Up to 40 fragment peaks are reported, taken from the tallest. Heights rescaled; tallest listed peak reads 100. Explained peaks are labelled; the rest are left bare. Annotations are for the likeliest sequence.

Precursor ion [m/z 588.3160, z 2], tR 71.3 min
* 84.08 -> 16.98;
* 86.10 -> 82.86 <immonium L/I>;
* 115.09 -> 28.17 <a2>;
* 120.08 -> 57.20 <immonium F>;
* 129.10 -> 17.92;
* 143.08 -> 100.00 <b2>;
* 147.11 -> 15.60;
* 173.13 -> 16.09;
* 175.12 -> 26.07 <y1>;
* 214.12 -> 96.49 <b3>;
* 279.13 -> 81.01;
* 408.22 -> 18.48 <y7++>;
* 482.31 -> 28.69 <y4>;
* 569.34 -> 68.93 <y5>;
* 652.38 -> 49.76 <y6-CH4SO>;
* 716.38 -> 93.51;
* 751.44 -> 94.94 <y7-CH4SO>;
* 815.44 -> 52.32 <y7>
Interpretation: AAAFVM[Oxidation]SPPLR, probability 99%
PTMs: oxidation on M6
Molecular formula: C53H86N14O14S
Theoretical neutral mass: 1174.6169 Da
Precursor error: +0.5 ppm
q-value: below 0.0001
Protein match: dihydropyrimidinase (CHLRE_02g097000v5, A0A2K3E1X8)
Position in protein: 309-319
Organism: Chlamydomonas reinhardtii
Observed mass: 1174.617 Da

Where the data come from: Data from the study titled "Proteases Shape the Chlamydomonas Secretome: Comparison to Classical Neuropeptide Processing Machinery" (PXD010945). Organism(s): Chlamydomonas reinhardtii. Experimental condition: material: soluble secretome of mating gametes; extract: SDS-PAGE gel slice, tryptic digest. The digest was prepared with trypsin. Instrument | Orbitrap Fusion.